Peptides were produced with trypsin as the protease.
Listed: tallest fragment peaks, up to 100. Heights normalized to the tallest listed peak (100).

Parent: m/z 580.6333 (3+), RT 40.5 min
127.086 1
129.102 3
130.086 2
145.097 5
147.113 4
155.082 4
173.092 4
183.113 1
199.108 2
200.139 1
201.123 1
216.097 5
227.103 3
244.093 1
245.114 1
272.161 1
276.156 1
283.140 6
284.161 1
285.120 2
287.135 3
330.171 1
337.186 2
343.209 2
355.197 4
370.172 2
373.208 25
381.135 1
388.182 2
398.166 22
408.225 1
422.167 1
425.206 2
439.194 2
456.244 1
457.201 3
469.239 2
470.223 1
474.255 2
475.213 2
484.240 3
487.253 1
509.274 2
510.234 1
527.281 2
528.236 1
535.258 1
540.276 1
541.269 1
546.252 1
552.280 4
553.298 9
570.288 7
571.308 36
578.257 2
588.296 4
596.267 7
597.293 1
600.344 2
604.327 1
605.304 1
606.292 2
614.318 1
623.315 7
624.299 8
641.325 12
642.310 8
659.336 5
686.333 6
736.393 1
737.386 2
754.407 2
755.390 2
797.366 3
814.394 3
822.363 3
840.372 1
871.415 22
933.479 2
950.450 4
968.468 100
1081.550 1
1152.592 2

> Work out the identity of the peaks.
y1 +K = 147.11 | y2 +E = 276.16 | y3 +P = 373.21 | y4 +T = 474.26 | y5 +P = 571.31 | y6 +D = 686.33 | y7 +Q = 814.39 | y8 +G = 871.42 | y9 +P = 968.47 | y10 +L = 1081.55 | y11 +A = 1152.59 | b2 +TA = 173.09 | b3 +N = 287.14 | b4 +T = 388.18 | b5 +S = 475.21 | b6 +I = 588.30 | b7 +A = 659.34 | y1-H2O = 129.10 | y1-NH3 = 130.09 | y3-H2O = 355.20 | y4-H2O = 456.24 | y5-H2O = 553.30 | y7-NH3 = 797.37 | y9-H2O = 950.45 | b2-H2O = 155.08 | b4-H2O = 370.17 | b5-H2O = 457.20 | b6-H2O = 570.29 | b7-H2O = 641.33 | b7-NH3 = 642.31 | b8-H2O = 754.41 | b8-NH3 = 755.39 | a2 = 145.10 | internal SI-H2O = 183.11 | internal PT = 199.11 | internal SI = 201.12 | internal NT = 216.10 | internal PE = 227.10 | internal QD = 244.09 | internal SIA = 272.16 | internal PGQ = 283.14 | internal PGQD = 398.17 | internal PTPE = 425.21 | internal PGQDPT = 596.27

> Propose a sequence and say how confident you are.
TANTSIALPGQDPTPEK (99%)

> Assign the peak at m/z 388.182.
m/z 388.182: b4, the first 4 residues (TANT), charge 1+.

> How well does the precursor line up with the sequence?
Computed m/z 580.6319, giving +2.5 ppm error.

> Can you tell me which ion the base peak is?
At m/z 968.468: y9, corresponding to the last 9 residues (PGQDPTPEK), charge 1+.

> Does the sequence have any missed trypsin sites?
Missed sites: 0.